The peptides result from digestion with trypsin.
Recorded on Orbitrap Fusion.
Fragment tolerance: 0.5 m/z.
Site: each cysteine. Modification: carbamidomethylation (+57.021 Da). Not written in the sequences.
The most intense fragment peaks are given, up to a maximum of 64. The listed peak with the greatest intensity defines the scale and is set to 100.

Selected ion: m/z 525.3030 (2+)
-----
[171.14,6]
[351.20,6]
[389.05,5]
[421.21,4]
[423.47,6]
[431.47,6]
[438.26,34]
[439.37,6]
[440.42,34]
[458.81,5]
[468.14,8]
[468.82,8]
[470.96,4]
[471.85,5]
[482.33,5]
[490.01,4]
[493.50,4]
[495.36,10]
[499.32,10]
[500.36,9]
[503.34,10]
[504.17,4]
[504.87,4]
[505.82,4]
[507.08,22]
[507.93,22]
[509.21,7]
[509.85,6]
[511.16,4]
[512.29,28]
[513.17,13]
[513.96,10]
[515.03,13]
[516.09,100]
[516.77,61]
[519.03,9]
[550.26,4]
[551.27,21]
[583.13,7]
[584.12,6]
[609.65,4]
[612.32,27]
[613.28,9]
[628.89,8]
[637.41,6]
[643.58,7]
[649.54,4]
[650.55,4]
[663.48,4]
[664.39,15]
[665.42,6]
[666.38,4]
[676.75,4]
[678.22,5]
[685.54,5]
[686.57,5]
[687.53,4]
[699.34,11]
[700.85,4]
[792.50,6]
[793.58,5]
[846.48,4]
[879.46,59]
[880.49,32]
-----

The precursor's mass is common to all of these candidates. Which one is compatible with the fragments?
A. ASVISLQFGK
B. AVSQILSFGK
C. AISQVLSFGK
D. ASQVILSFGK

B: AVSQILSFGK.

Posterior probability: 99%
Peak labels:
- b2, 171.14
- y3, 351.20
- y4-17, 421.21
- y4, 438.26
- y4 13C, 439.37
- y8^2, 440.42
- b5, 499.32
- precursor-18^2, 516.09
- y5, 551.27
- b6, 612.32
- b6 13C, 613.28
- y6, 664.39
- y6 13C, 665.42
- b7, 699.34
- y7, 792.50
- b8, 846.48
- y8, 879.46
- y8 13C, 880.49